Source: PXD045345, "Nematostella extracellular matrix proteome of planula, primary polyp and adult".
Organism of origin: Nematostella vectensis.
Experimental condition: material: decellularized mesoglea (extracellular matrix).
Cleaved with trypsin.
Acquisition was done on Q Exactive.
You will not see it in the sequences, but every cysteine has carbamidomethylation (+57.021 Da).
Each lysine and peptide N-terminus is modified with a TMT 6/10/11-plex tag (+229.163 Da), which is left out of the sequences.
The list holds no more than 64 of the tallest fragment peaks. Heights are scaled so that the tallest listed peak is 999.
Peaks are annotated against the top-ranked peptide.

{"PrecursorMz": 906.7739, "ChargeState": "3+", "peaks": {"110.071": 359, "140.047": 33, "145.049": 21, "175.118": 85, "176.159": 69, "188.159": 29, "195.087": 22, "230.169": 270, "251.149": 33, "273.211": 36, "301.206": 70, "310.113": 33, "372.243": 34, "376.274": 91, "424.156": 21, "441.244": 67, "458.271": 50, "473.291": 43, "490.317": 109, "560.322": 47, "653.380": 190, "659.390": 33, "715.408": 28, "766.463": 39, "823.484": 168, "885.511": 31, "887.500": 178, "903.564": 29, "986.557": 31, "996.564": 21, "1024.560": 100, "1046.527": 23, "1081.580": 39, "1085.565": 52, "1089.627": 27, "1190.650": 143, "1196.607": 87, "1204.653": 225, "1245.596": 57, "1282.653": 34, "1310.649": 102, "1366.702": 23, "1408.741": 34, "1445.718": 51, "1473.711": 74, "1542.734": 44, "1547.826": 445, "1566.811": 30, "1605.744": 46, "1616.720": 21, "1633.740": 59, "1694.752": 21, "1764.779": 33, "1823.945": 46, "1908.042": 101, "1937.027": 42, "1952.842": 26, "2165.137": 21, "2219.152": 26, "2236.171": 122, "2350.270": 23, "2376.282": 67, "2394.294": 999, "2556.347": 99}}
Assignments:
- y1 +K, 376.274
- y2 +N, 490.317
- y3 +Y, 653.380
- y4 +I, 766.463
- y5 +G, 823.484
- y7 +MM, 1085.565
- y8 +C, 1245.596
- y12, 1694.752
- b1 +A, 301.206
- b2 +A, 372.243
- b3 +T, 473.291
- b4 +S, 560.322
- b5 +V, 659.390
- b7 +DI, 887.500
- b8 +H, 1024.560
- b9 +G, 1081.580
- b10 +D, 1196.607
- b11 +N, 1310.649
- b12 +Y, 1473.711
- b13 +C, 1633.740
- b14 +M, 1764.779
- b16 +MG, 1952.842
- b13-NH3, 1616.720
- a1, 273.211
- a8, 996.564
- a11, 1282.653
- a12, 1445.718
- a13, 1605.744
- internal HGD, 310.113
- internal HGDN, 424.156
- immonium H, 110.071
- intact tag, 230.169
Likeliest peptide: AATSVDIHGDNYCMMGIYNK (prob. 99%)
Mods: only the fixed ones | Theoretical neutral mass: 2717.3017 Da | Precursor error: -0.7 ppm | Share of listed intensity explained: 45% | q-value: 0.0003 | Protein's organism: Nematostella vectensis | Precursor neutral mass: 2717.300 Da | Order not shown by the fragments: D6-I7